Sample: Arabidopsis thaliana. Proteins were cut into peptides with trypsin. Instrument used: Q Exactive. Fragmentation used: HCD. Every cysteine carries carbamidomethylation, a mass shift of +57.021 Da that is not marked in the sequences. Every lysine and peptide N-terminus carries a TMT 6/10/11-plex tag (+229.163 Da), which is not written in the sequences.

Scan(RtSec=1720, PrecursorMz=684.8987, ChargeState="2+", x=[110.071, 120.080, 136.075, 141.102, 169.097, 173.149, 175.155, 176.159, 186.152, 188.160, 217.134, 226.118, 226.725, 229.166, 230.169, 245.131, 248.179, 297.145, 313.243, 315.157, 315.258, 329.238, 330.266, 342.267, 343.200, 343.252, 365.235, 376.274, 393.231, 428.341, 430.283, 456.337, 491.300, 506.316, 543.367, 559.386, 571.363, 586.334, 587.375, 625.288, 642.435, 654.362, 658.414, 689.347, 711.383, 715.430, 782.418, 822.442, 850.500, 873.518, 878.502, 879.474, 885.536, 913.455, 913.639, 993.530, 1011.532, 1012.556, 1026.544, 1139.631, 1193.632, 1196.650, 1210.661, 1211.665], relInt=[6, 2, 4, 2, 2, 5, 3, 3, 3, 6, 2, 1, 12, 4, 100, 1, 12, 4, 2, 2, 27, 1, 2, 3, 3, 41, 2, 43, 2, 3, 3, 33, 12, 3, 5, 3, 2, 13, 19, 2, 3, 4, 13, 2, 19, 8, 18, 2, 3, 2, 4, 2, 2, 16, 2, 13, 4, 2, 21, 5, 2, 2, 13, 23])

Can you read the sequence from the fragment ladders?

The precursor's neutral mass is 1367.783 Da, given m/z 684.8987 and charge 2+.

y series (read from the C-terminus; start 19.018, water plus a proton):
y1 376.274: +357.256 = K(+229.16)
y2 491.300: +115.026 = D
y3 654.362: +163.062 = Y
y4 711.383: +57.021 = G
y5 782.418: +71.035 = A
y6 913.455: +131.037 = M
y7 1026.544: +113.089 = L/I
Going from the last y ion to the whole peptide (MH+): 342.25 = L/I with the terminal +229.16

b series, reading in from the N-terminus, initial value a proton (1.007):
b1 343.252: +342.245 = L/I with the terminal +229.16
b2 456.337: +113.085 = L/I
b3 587.375: +131.038 = M
b4 658.414: +71.039 = A
b5 715.430: +57.016 = G
b6 878.502: +163.072 = Y
b7 993.530: +115.028 = D
MH+ minus water minus the last b ion: 357.25 = K(+229.16)

The sequence assigned to this spectrum is ILMAGYDK, and its computed mass is 1367.789 Da. The masses do not tell L from I, so that choice is not read from the ladders.

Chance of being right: 99%
Explained peaks: 136.075 = imm(Y), 217.134 = internal LM-CO, 230.169 = whole tag, 245.131 = internal LM, 315.258 = a1, 343.252 = b1, 376.274 = y1, 428.341 = a2, 456.337 = b2, 491.300 = y2, 559.386 = a3, 587.375 = b3, 654.362 = y3, 658.414 = b4, 711.383 = y4, 715.430 = b5, 782.418 = y5, 850.500 = a6, 878.502 = b6, 913.455 = y6, 993.530 = b7, 1026.544 = y7